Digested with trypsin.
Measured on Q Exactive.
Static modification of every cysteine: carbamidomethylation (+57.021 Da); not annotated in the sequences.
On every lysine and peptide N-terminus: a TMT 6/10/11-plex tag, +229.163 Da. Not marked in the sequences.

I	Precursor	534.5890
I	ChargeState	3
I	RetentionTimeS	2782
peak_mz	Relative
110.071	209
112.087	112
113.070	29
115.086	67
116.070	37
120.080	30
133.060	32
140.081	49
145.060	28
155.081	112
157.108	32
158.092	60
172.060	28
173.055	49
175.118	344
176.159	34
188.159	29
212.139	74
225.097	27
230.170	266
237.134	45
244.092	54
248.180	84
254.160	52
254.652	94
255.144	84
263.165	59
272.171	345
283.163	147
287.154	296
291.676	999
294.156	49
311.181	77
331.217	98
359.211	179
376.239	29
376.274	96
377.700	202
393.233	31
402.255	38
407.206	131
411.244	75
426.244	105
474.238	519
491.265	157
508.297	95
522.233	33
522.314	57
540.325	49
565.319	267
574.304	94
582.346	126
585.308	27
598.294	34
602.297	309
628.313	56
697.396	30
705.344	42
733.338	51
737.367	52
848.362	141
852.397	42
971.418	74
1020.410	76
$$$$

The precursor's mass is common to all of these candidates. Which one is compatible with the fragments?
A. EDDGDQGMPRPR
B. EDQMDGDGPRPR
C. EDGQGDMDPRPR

B
The b and y ions that match come to 5 for A, 12 for B and 5 for C.

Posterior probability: 0.99
Ion assignments: y1 175.118, y2 272.171, y4++ 263.165, y5 582.346, y5++ 291.676, y7++ 377.700, b1 359.211, b2 474.238, b3 602.297, b4 733.338, b5 848.362, b7 1020.410, y1-H2O 157.108, y1-NH3 158.092, y2-H2O 254.160, y2-NH3 255.144, y3-NH3 411.244, y4-NH3 508.297, y4-NH3++ 254.652, y5-NH3 565.319, y5-NH3++ 283.163, y7-NH3 737.367, y8-NH3 852.397, a1 331.217, a3 574.304, a4 705.344, internal DG-CO 145.060, internal GP 155.081, internal DG 173.055, internal DQ 244.092, internal GPR 311.181, immonium R-NH3 112.087, intact tag 230.170